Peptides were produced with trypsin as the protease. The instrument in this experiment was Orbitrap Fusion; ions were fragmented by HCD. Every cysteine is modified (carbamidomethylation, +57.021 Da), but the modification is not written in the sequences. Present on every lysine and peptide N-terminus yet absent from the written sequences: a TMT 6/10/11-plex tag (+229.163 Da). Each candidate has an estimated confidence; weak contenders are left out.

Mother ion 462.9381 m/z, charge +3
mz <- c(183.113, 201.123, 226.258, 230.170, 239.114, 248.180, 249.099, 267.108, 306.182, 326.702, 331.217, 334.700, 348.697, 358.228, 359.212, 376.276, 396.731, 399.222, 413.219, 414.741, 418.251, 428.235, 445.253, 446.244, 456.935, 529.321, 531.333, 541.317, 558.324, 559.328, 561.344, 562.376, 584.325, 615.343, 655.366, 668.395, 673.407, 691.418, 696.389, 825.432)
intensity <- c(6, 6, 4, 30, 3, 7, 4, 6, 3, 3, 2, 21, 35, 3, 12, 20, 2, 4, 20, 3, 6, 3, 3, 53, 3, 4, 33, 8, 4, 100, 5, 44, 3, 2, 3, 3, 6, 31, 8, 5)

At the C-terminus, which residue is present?
Lysine (K).

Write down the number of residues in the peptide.
It contains 8 residues.

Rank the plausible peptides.
ESLHEVSK, probability 99%

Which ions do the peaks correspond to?
183.113 is int SL-H2O, 201.123 is int SL, 230.170 is cleaved tag, 239.114 is int HE-CO, 249.099 is int HE-H2O, 267.108 is int HE, 331.217 is a1, 348.697 is b4^2, 359.212 is b1, 376.276 is y1, 413.219 is b5^2, 414.741 is y5^2, 418.251 is a2, 428.235 is b2-H2O, 446.244 is b2, 456.935 is parent-H2O^3, 531.333 is a3, 541.317 is b3-H2O, 559.328 is b3, 562.376 is y3, 668.395 is a4, 673.407 is y4-H2O, 691.418 is y4, 696.389 is b4, 825.432 is b5

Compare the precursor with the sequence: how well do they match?
From the calculated m/z, 462.9380, an error of +0.3 ppm follows.

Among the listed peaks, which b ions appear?
b1, b2, b3, b4 and b5.

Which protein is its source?
Mitochondrial import inner membrane translocase subunit TIM44 (TIMM44, O43615), residues 131 to 138.

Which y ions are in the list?
y1, y3, y4 and y5.